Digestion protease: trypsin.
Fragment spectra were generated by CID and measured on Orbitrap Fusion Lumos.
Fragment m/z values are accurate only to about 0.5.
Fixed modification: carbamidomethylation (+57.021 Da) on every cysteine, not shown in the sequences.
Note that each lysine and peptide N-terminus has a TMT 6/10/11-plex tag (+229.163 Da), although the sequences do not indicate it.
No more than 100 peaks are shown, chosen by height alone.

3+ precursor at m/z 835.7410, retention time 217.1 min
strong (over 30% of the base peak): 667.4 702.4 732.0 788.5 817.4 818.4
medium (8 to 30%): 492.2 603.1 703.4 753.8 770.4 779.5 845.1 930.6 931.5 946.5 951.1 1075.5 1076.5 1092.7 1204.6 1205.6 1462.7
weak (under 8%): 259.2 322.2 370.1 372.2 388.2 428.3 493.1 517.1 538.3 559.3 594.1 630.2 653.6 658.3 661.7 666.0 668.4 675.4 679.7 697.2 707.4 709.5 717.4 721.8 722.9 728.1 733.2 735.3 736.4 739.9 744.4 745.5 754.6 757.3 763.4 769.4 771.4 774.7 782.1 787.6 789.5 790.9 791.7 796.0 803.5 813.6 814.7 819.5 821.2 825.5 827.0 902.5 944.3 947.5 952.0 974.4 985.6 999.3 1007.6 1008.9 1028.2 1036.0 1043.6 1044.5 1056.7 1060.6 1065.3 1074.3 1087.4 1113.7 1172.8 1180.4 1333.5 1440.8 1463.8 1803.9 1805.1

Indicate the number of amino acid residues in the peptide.
19 amino acid residues.

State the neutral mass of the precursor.
It is 2504.201 Da, since (m/z − 1.00728) × 3 gives that value.

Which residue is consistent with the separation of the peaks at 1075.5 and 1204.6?
The match is glutamate (E): gap 129.1, residue mass 129.0.

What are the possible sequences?
* SLEEEEEEEEILDPLGIM(+15.99)R, 99%

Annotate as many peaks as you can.
y2 at 322.2; y4 at 492.2; y4 M+1 at 493.1; b3 at 559.3; b8 2+ at 603.1; b9 2+ at 667.4; y6 at 702.4; y6 M+1 at 703.4; b10 2+ at 732.0; b11-H2O 2+ at 779.5; b11 2+ at 788.5; y7 or b5 at 817.4; y14 2+ or b12 2+ at 845.1; b13 2+ at 902.5; y8 at 930.6; y8 M+1 at 931.5; b6 at 946.5; b6 M+1 at 947.5; b14 2+ at 951.1; b15 2+ at 1007.6; y9 at 1043.6; b7 at 1075.5; b7 M+1 at 1076.5; b17 2+ at 1092.7; y10 at 1172.8; b8 at 1204.6; b8 M+1 at 1205.6; b10 at 1462.7; b10 M+1 at 1463.8; b13 at 1803.9

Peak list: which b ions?
b3, b6, b7, b8, b9, b10, b11, b13, b14, b15 and b17.